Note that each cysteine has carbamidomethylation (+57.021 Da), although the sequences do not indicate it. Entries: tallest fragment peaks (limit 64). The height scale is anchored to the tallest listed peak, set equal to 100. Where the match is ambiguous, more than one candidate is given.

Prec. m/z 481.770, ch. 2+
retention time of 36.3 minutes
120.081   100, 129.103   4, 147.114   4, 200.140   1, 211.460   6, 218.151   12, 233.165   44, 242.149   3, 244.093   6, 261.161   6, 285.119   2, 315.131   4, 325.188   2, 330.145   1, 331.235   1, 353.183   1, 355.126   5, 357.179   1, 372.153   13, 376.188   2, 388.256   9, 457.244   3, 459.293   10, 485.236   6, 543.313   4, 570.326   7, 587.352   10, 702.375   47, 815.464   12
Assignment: FLDQAGIAK, probability 0.99
PTMs: none
Calculated monoisotopic mass: 961.5233 Da
Intensity explained: 91%
Bonds covered: 8 of 8
Protein's organism: Brucella abortus
Measured neutral mass: 961.525 Da
Fragment ions:
120.081   100 imm F, 129.103   4 y1-H2O, 147.114   4 y1, 200.140   1 y2-H2O, 211.460   6 ?, 218.151   12 y2, 233.165   44 a2, 242.149   3 int. AGI, 244.093   6 int. DQ, 261.161   6 b2, 285.119   2 ?, 315.131   4 int. DQA, 325.188   2 ?, 330.145   1 ?, 331.235   1 y3, 353.183   1 ?, 355.126   5 ?, 357.179   1 int. LDQ, 372.153   13 int. DQAG, 376.188   2 b3, 388.256   9 y4, 457.244   3 ?, 459.293   10 y5, 485.236   6 ?, 543.313   4 ?, 570.326   7 y6-NH3, 587.352   10 y6, 702.375   47 y7, 815.464   12 y8

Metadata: Organism of origin: Brucella abortus. Recorded for this sample: strain: 104-M; material: cells. Proteins were digested with trypsin. Source instrument: Q Exactive.